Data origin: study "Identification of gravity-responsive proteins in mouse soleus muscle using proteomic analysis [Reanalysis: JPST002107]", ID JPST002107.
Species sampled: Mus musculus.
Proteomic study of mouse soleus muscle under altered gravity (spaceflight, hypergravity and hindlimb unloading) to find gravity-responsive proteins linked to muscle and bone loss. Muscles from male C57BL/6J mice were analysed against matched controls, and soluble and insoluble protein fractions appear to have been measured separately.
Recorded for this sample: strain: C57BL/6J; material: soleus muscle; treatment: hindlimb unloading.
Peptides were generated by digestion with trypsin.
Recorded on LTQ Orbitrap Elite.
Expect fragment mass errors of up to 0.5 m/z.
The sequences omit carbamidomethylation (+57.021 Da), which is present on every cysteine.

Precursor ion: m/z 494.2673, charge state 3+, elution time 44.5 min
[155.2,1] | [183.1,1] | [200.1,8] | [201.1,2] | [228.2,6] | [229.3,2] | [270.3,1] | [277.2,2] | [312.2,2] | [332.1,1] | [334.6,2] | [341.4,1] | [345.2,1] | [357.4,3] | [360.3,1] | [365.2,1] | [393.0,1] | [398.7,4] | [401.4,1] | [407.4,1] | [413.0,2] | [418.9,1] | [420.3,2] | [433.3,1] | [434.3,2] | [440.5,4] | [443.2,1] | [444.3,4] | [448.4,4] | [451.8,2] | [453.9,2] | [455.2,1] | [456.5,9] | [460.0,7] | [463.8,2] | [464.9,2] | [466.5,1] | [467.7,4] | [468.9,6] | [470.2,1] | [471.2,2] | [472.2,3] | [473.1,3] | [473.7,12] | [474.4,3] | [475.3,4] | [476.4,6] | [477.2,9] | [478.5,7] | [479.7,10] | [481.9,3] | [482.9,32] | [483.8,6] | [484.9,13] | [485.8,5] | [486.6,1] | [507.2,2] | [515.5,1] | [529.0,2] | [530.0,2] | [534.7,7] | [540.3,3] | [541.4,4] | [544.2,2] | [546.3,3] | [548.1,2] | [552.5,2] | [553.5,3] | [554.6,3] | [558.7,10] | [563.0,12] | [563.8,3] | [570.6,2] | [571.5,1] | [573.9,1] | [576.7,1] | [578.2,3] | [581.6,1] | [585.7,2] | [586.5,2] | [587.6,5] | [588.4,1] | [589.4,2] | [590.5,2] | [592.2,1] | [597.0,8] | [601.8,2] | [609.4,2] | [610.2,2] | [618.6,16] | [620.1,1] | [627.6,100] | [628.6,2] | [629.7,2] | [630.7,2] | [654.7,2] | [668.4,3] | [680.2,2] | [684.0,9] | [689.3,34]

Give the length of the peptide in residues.
12 amino acid residues.

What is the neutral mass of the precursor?
(m/z − 1.00728) × 3 = 1479.780 Da.

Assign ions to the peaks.
y(10) 2+ = 627.6; y(10)-H2O 2+ = 618.6; y(9) 2+ = 563.0; y(11) 2+ = 684.0; y(11) 3+ or b(8)-NH3 2+ = 456.5; a(2) = 200.1; b(2) = 228.2; y(5) = 668.4; y(2) = 312.2

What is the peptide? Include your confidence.
NLEQTVKDLQHR - near certain

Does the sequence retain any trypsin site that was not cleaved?
Cleavage did not occur after K7; the total is 1.

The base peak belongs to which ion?
The ion at m/z 627.6 is y(10) 2+, corresponding to the last 10 residues (EQTVKDLQHR), charge 2+.